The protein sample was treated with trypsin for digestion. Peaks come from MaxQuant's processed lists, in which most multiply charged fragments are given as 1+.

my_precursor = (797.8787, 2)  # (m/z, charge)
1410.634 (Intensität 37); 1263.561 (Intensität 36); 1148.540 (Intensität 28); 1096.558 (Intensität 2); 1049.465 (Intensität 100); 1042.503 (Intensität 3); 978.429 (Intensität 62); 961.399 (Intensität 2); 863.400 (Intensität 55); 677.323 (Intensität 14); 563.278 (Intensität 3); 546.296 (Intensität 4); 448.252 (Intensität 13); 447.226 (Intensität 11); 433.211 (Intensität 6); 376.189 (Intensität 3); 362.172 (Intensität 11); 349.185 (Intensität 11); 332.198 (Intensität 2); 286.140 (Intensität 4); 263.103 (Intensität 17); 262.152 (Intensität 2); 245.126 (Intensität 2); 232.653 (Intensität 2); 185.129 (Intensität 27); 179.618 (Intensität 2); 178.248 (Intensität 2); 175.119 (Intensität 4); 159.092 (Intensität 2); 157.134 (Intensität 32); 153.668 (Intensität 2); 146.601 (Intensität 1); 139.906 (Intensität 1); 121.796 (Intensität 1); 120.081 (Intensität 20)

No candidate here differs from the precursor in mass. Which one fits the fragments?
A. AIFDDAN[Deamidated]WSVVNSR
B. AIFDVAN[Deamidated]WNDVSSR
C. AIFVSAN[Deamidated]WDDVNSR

The answer is B. Matches (b and y ions) = 9 for A, 16 for B and 7 for C.

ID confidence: 99%
Annotated peaks:
1049.465: y9
978.429: y8
863.400: y7
1410.634: y12
1263.561: y11
157.134: a2
1148.540: y10
185.129: b2
120.081: imm. F
263.103: int(FD)
677.323: y6
448.252: y4
362.172: int(FDV)
349.185: y3
447.226: b4
433.211: int(FDVA)
175.119: y1
286.140: int(DVA)
546.296: b5
563.278: y5
376.189: int(IFD)
332.198: b3
961.399: y8-NH3
262.152: y2
245.126: y2-NH3
159.092: imm. W